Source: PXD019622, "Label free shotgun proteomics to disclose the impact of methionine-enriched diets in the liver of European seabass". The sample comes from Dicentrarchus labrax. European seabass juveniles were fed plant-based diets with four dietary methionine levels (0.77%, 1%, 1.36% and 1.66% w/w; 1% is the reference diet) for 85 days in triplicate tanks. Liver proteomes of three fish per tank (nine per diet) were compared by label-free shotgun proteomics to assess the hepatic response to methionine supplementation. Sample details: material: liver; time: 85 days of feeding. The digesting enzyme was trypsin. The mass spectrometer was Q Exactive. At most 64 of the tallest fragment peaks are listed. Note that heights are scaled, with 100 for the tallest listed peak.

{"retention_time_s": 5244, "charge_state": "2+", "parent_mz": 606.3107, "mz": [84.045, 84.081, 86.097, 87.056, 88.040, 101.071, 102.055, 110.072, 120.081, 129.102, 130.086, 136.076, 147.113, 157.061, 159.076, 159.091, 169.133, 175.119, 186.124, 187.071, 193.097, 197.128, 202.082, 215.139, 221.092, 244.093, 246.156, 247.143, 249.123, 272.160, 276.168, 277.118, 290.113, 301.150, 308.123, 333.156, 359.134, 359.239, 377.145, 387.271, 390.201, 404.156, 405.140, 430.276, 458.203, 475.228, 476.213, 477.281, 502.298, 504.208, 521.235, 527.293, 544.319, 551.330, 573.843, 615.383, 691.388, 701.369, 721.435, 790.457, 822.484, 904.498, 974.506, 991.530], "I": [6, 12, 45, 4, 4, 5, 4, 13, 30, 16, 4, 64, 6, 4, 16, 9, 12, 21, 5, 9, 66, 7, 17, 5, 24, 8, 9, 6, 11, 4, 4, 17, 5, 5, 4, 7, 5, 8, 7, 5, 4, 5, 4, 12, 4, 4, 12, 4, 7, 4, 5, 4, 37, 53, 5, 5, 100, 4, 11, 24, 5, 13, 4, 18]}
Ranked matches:
1. GYSNVFNALAR (0.99)
Modifications: none; Elemental formula: C54H82N16O16; Precursor mass error: -2.2 ppm; Share of listed intensity explained: 64%; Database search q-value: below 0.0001; Observed mass: 1210.607 Da; Order taken from the database: G1-Y2
Explained peaks:
691.388 y6
193.097 a2
136.076 Imm-Y
86.097 Imm-L/I
544.319 y5
120.081 Imm-F
790.457 y7
221.092 b2
175.119 y1
991.530 y9
202.082 internal SN
904.498 y8
430.276 y4
246.156 y2
359.239 y3
333.156 internal FNA
247.143 internal VF
290.113 b3-H2O
301.150 internal SNV
521.235 b5
404.156 b4-H2O
308.123 b3
405.140 b4-NH3
974.506 y9-NH3
87.056 Imm-N
504.208 b5-NH3
475.228 internal NVFN
527.293 y5-NH3